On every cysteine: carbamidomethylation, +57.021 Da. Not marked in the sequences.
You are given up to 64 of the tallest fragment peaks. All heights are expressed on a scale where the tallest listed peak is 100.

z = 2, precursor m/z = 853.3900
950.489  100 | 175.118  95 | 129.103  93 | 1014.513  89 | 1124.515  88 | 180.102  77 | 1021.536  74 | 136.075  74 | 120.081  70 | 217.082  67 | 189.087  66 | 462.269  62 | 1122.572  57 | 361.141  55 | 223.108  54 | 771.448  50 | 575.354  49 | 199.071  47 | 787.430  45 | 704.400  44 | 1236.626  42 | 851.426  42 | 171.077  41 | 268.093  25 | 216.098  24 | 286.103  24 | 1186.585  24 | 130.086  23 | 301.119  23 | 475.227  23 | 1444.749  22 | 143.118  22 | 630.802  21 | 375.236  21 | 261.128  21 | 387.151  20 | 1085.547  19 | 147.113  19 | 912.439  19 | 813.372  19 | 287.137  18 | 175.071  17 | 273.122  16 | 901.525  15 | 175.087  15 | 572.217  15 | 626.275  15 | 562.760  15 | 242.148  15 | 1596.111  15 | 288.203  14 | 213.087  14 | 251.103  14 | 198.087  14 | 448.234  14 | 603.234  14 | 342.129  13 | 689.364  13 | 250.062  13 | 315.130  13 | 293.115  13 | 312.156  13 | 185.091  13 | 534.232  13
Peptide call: DTSTDTAYM(+15.99)ELSSLR
Probability correct: 0.90
Modifications: oxidation on M9
Molecular formula: C69H112N18O30S
Error: +8.3 ppm
Bonds covered: 10 of 14
Neutral mass: 1704.765 Da
Interpreted peaks: y1 175.118, y9-64 1021.536, Y immonium 136.075, b2 217.082, a2 189.087, y4 462.269, y5 575.354, b2-18 199.071, y7-64 787.430, y6 704.400, y7 851.426, b3-18 286.103, y10 1186.585, y3 375.236, b4-18 387.151, y9 1085.547, y2 288.203, b6-18 603.234

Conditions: Taxon: Homo sapiens. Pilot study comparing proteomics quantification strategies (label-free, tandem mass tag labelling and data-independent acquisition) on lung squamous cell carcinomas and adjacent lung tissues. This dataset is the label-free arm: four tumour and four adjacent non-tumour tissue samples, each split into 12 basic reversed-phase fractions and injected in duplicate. Experimental condition: material: lung tissue; clinical group: adjacent non-tumor lung; method: label-free LC-MS/MS, Q Exactive, basic reversed-phase fractionation; fraction: bRPLC fraction 01. Fragmentation = HCD.